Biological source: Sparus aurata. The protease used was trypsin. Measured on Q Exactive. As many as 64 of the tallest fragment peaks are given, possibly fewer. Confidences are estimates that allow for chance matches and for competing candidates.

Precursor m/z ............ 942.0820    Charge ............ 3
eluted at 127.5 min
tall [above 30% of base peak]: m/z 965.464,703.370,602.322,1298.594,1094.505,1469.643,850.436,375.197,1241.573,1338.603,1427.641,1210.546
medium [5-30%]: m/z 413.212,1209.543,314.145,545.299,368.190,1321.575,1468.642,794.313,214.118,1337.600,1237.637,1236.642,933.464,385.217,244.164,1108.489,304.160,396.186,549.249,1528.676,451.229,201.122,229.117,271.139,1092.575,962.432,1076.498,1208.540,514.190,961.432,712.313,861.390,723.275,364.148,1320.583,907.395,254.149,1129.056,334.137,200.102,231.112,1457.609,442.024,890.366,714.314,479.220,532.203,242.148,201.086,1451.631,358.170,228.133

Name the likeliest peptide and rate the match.
1) VNGC[Carbamidomethyl]YEALSGGSTTEGFEDFTGGIAER, probability 0.99

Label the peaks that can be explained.
201.086: int. EA
201.122: int. LS
214.118: b2
228.133: int. GGI
242.148: int. GIA
271.139: b3
304.160: y2
334.137: int. EGF
358.170: y3-NH3
364.148: int. YEA
375.197: y3
545.299: y5
602.322: y6
703.370: y7
723.275: b6
794.313: b7
850.436: y8
890.366: b8-NH3
907.395: b8
965.464: y9
1076.498: y10-H2O
1094.505: y10
1241.573: y11
1298.594: y12
1427.641: y13
1528.676: y14

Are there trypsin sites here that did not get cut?
No missed sites.

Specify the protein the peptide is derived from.
Calpain-2 catalytic subunit (LOC115597147, A0A671YMV5), residues 188 to 214.

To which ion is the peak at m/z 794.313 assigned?
The m/z 794.313 peak is b7, meaning the first 7 residues (VNGCYEA), charge 1+.